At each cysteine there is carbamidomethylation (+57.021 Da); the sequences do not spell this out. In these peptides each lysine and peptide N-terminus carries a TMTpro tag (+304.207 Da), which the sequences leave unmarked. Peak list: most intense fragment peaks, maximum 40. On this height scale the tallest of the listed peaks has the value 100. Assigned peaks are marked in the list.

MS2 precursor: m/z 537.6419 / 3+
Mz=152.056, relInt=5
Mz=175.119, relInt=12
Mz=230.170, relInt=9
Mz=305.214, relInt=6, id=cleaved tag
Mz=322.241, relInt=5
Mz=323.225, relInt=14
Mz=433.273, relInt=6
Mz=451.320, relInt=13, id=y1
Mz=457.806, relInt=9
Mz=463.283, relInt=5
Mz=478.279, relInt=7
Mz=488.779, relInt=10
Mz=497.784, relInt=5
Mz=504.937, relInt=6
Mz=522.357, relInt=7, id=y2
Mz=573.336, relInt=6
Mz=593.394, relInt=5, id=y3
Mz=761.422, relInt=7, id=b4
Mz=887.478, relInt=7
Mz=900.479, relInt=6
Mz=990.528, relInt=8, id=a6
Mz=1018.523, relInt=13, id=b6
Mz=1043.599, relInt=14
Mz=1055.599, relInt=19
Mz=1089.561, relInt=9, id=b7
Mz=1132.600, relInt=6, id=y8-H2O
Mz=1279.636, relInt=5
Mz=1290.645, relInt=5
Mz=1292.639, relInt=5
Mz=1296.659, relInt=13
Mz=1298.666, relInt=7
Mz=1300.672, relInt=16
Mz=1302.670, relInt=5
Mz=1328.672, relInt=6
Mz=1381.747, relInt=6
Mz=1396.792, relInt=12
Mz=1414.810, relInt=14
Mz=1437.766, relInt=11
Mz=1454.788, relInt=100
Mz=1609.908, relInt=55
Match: RGNEQEAAK [strong, 90%]
Molecular formula: C55[13C]14H117N17[15N]4O22
Theoretical neutral mass: 1609.9033 Da
Precursor error: +0.3 ppm
Cleavages seen: 4 of 8
Protein's organism: Mus musculus
Residues the ladder does not order: R1-E4, Q5-E6

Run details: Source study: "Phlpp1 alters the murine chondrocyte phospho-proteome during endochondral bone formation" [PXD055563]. The sample under study is from Mus musculus. The sample: material: chondrocytes; extract: phosphopeptide enriched (Fe-NTA); fraction: 10. The protease here was trypsin. MS instrument: Orbitrap Fusion Lumos.